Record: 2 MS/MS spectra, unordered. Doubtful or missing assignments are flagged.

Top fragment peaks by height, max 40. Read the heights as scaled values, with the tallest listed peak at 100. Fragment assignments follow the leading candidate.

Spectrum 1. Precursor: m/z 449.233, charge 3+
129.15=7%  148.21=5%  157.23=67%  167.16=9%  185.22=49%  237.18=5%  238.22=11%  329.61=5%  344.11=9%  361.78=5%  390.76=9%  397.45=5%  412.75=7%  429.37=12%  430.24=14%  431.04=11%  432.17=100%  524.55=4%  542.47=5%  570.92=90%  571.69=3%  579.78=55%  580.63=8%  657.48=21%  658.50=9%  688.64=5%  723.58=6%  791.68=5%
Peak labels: 157.23 (y1-H2O) | 185.22 (y3 2+) | 329.61 (y6 2+) | 432.17 (b8 2+) | 688.64 (b6)
Call: FGVIDRSSDPPR, likely, 70% or other, unlikely, 30%

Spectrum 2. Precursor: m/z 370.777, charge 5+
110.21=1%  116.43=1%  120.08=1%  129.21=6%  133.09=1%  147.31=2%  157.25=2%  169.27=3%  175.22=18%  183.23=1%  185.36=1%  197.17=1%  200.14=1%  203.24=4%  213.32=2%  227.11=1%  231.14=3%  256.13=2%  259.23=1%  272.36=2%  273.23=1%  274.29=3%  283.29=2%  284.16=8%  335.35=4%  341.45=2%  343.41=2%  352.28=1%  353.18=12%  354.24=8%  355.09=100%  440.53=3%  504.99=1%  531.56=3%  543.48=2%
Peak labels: 175.22 (y1) | 355.09 (b3)
Call: GHC[Carbamidomethyl]AAIVTDC[Carbamidomethyl]HRPEAR, possible, 60% or other, possible, 40%

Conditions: The protease here was trypsin. Fragment m/z values are accurate only to about 0.5.